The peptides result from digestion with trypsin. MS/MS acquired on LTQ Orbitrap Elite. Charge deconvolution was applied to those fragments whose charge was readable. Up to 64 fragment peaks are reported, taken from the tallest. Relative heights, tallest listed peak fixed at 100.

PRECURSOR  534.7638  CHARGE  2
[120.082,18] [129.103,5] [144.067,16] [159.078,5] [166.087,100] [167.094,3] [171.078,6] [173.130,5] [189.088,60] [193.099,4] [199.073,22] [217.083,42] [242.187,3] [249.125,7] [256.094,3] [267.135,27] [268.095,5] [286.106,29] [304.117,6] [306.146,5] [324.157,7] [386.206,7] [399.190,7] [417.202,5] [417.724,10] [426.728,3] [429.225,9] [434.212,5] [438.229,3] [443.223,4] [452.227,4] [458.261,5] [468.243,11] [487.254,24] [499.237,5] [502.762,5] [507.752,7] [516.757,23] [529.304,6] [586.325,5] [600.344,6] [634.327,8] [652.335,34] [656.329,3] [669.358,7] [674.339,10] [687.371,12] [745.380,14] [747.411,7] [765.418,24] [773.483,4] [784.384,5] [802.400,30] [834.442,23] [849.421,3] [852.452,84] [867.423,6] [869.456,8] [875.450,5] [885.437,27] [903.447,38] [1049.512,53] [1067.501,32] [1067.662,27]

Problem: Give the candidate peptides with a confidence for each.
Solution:
1. DTSLKEAGTF (prob. 99%)

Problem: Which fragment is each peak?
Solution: F immonium at 120.082, internal-GT at 159.078, y_1 at 166.087, a_2 at 189.088, b_2-18 at 199.073, b_2 at 217.083, internal-LK at 242.187, y_2-18 at 249.125, y_2 at 267.135, b_3-18 at 286.106, b_3 at 304.117, y_3-18 at 306.146, y_3 at 324.157, internal-KEAG at 386.206, b_4-18 at 399.190, b_4 at 417.202, y_8-18(2+) at 417.724, y_8(2+) at 426.728, b_9-18(2+) at 443.223, b_9(2+) at 452.227, internal-SLKE at 458.261, y_9-18(2+) at 468.243, y_6-18 at 634.327, y_6 at 652.335, b_6-18 at 656.329, b_6 at 674.339, b_7 at 745.380, y_7-18 at 747.411, y_7 at 765.418, b_8-18 at 784.384, b_8 at 802.400, y_8-18 at 834.442, y_8 at 852.452, a_9 at 875.450, b_9-18 at 885.437, b_9 at 903.447

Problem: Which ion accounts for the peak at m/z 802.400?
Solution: m/z 802.400 corresponds to b_8, i.e. the first 8 residues (DTSLKEAG), charge 1+.

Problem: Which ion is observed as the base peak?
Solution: The ion y_1 gives the peak at m/z 166.087; it corresponds to the last residue (F), charge 1+.

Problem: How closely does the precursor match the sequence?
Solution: The theoretical value, m/z 534.7640, yields a relative error of -0.4 ppm.

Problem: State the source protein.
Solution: Elongation factor 1 alpha-like protein (C1K9U9), residues 341 to 350.